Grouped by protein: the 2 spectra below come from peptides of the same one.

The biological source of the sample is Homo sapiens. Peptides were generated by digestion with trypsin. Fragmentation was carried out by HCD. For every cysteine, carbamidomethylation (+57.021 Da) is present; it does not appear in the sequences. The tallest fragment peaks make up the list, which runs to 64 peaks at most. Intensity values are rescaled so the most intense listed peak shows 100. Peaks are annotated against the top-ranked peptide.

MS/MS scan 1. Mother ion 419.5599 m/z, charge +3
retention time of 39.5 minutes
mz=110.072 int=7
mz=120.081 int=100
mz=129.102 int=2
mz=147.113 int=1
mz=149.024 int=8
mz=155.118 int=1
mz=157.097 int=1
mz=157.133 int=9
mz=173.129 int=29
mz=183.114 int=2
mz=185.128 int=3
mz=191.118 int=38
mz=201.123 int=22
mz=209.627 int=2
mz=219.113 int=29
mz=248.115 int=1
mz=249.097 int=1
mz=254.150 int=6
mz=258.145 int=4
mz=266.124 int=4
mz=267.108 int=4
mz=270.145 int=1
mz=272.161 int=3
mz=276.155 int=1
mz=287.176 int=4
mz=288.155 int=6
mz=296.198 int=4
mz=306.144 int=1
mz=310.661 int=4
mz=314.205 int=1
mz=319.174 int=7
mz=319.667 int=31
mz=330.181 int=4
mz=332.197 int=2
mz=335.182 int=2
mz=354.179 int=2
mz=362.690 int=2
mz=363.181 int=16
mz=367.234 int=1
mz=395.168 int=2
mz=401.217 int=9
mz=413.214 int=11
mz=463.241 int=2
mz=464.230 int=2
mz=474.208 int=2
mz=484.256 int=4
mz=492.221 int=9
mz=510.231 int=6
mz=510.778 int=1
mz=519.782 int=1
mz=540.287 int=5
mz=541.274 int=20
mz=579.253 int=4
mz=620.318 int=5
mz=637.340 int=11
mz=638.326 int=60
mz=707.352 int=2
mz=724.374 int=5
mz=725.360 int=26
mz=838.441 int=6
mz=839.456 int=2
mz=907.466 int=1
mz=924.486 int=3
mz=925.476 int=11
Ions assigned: y1+ +K 147.113, y2+ +Q[+0.9840] 276.155, y3+ +H 413.214, y4+ +A 484.256, y5+ +G 541.274, y6+ +P 638.326, y6++ 319.667, y7+ +S 725.360, y7++ 363.181, y8+ +L 838.441, y9+ +S 925.476, y9++ 463.241, y10++ +L 519.782, b2+ +FA 219.113, b3+ +L 332.197, y1-H2O+ 129.102, y2-H2O+ 258.145, y7-H2O+ 707.352, y7-H2O++ 354.179, y9-H2O+ 907.466, y10-H2O++ 510.778, b4-H2O+ 401.217, a2+ 191.118, internal AL-CO 157.133, internal LS-CO 173.129, internal LS-H2O 183.114, internal AL 185.128, internal LS 201.123, internal ALS-H2O 254.150, internal GAH 266.124, internal HQ[+0.9840] 267.108, internal SLS-H2O 270.145, internal ALS 272.161, internal SLS 288.155, internal GAHQ[+0.9840] 395.168, internal PGAHQ[+0.9840] 492.221, imm H 110.072, imm F 120.081
Assignment: FALSLSPGAHQ[+0.9840]K
Probability: 0.99

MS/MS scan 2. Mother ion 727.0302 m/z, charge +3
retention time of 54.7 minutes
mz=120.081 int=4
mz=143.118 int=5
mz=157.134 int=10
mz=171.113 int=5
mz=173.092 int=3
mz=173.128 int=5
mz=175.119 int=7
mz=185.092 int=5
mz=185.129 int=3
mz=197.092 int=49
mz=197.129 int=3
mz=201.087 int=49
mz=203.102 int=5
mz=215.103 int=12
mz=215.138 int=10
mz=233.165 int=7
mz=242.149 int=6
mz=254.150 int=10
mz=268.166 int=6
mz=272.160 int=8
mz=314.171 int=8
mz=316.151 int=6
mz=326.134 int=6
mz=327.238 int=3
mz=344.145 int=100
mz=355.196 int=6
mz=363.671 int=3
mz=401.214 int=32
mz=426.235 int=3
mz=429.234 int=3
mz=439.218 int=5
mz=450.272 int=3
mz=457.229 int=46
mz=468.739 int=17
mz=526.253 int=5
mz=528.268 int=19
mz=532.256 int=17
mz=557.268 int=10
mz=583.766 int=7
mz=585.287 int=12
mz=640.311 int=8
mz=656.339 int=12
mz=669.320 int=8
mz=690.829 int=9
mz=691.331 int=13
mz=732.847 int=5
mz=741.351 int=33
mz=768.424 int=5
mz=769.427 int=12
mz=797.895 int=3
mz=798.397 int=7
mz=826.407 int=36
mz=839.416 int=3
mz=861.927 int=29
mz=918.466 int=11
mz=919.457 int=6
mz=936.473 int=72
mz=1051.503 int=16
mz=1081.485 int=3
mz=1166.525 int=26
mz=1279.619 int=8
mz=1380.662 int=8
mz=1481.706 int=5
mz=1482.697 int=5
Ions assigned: y1+ +R 175.119, y3+ +PE 401.214, y4+ +M 532.256, y5+ +H 669.320, y6++ +G 363.671, y7+ +L 839.416, y8+ +P 936.473, y8++ 468.739, y9+ +D 1051.503, y9++ 526.253, y10+ +D 1166.525, y10++ 583.766, y11+ +L 1279.619, y11++ 640.311, y12+ +T 1380.662, y12++ 690.829, y13+ +T 1481.706, y13++ 741.351, y14++ +I 797.895, y15++ +G 826.407, y16++ +A 861.927, y17++ +L 918.466, b2+ +[+42.0106]-TA 215.103, b3+ +E 344.145, b4+ +L 457.229, b5+ +A 528.268, b6+ +G 585.287, y13-NH3++ 732.847, b2-H2O+ 197.092, b3-H2O+ 326.134, b4-H2O+ 439.218, a3+ 316.151, a4+ 429.234, internal GI-CO 143.118, internal LA-CO 157.134, internal GI 171.113, internal AE-CO 173.092, internal TT-H2O 185.092, internal LA 185.129, internal IT-H2O 197.129, internal AE 201.087, internal TT 203.102, internal IT 215.138, internal LAG 242.149, internal GIT-H2O 254.150, internal PLG 268.166, internal GIT 272.160, internal AEL 314.171, y12++ isotope 691.331
Assignment: [+42.0106]-TAELAGITTLDDPLGHMPER
Probability: 0.99

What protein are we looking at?
Myeloid differentiation primary response protein MyD88 (MYD88, Q99836).

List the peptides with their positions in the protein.
TAELAGITTLDDPLGHMPER (141-160), FALSLSPGAHQK (239-250).

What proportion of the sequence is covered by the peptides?
They cover 32 of 296 residues (11%).